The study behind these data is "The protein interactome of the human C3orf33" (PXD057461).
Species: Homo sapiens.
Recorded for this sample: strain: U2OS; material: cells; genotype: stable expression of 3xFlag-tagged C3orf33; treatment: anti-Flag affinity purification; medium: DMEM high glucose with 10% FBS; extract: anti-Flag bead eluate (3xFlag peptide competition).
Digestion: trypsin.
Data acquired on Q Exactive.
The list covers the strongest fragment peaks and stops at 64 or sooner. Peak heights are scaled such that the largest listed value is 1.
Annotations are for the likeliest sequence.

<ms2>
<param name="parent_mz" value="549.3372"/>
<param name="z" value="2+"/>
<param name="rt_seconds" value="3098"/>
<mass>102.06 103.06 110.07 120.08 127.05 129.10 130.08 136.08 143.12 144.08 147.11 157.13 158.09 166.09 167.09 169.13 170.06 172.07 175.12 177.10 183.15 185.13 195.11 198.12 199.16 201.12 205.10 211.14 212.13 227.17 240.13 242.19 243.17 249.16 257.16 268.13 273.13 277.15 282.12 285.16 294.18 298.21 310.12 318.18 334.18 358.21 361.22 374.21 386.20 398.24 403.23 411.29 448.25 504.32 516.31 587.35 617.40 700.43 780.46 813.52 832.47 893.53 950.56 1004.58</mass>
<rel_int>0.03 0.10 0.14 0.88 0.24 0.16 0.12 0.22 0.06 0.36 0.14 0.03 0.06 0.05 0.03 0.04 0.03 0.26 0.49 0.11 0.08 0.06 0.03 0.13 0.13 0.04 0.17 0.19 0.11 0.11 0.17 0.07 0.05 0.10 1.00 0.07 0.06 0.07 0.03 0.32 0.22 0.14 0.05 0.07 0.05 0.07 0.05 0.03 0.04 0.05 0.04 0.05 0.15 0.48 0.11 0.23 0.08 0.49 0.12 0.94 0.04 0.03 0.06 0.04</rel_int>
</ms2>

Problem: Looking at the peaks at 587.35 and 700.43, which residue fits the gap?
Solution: The spacing of 113.08 matches leucine or isoleucine (L/I), whose residue mass is 113.08.

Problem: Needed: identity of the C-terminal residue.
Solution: Arginine (R)

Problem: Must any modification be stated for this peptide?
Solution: Yes. What should be reported: carbamidomethylation on the N-terminus.

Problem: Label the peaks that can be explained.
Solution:
175.12  y1
403.23  y3
516.31  y4
587.35  y5
294.18  y5 2+
700.43  y6
813.52  y7
172.07  b1
285.16  b2
398.24  b3
158.09  y1-NH3
386.20  y3-NH3
268.13  b2-NH3
144.08  a1
257.16  a2
157.13  internal IA-CO
185.13  internal IA
227.17  internal II
298.21  internal IIA
411.29  internal IIIA

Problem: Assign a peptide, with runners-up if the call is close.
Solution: [Carbamidomethyl]-NIIIALIDR
Posterior probability: 85%

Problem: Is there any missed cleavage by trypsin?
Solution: None.

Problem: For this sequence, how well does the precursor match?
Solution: m/z (calc) = 549.3375; error = -0.5 ppm.